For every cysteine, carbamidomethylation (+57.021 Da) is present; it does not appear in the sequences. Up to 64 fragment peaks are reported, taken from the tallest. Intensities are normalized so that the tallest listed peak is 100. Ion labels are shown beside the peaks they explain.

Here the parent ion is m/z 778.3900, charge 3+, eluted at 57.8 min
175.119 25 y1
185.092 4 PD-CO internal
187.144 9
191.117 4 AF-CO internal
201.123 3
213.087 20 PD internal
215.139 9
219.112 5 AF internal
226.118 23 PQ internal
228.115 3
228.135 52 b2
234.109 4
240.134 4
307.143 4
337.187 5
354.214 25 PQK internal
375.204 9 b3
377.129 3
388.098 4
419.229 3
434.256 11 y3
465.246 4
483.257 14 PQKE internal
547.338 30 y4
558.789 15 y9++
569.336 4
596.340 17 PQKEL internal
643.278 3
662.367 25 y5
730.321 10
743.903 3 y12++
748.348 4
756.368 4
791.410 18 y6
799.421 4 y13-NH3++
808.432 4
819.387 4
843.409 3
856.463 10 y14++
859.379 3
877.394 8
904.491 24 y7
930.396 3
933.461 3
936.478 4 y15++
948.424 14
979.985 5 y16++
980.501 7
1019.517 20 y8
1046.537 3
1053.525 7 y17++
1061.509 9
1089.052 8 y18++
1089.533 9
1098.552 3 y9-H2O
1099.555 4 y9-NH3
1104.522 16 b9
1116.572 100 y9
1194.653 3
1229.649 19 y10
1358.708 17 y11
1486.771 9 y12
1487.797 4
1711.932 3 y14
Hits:
- [Carbamyl]-IAFSCPQKELPDLEDLMKR [confident, 99%]
Modified residues: carbamylation on the N-terminus
Molecular formula: C101H165N27O32S2
Monoisotopic mass: 2332.1555 Da
Share of listed intensity explained: 78%
Bonds covered: 16 of 18
From protein: Glyoxalase domain-containing protein 4 (GLOD4, Q9HC38)
Protein positions: 217-235

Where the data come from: The biological material was derived from Homo sapiens. Conditions of this sample: material: lung tissue; clinical group: lung squamous cell carcinoma tumor; method: label-free LC-MS/MS, Q Exactive, basic reversed-phase fractionation; fraction: bRPLC fraction 07. The sample was digested using trypsin. Fragmentation mode: HCD.